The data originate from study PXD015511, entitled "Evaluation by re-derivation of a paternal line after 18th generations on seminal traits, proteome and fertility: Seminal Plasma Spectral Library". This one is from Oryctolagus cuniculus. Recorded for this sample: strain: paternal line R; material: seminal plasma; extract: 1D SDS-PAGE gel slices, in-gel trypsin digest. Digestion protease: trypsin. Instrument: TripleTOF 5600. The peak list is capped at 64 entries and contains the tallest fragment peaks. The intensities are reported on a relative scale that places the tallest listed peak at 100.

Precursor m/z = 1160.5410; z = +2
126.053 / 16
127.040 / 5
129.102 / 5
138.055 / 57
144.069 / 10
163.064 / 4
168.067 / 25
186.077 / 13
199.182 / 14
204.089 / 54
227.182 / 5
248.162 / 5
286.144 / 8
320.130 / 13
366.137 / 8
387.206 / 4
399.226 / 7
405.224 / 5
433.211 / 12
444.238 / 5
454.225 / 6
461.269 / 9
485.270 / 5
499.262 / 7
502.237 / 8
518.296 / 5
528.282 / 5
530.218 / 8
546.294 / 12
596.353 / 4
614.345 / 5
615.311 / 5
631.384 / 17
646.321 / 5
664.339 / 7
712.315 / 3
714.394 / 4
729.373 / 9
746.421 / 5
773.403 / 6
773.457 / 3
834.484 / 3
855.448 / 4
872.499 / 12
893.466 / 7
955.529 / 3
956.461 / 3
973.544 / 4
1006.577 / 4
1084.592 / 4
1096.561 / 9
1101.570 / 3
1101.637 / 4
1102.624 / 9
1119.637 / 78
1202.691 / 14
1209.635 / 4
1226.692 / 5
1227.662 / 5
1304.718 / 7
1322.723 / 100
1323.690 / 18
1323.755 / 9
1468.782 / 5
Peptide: ILFDGLN(HexNAc2Hex4Fuc1)VTK (confidence 90%)
Calculated monoisotopic mass: 2319.0615 Da
Precursor error: +2.6 ppm
Backbone bonds with an ion: 6 of 9
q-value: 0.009
Measured neutral mass: 2319.067 Da
Fragment assignments: 129.10: y1-H2O, 138.06: HexNAc fragment, 168.07: HexNAc-2H2O, 186.08: HexNAc-H2O, 199.18: a2, 204.09: HexNAc, 248.16: y2, 366.14: HexHexNAc, 433.21: internal LFDG, 444.24: y4-NH3, 461.27: y4, 518.30: a5, 528.28: b5-H2O, 546.29: b5, 614.35: y6-NH3, 631.38: y6, 729.37: y7-NH3, 855.45: b8-NH3, 872.50: b8, 893.47: y8, 955.53: b9-H2O, 973.54: b9, 1119.64: Y0, 1322.72: Y1, 1468.78: Y1+Fuc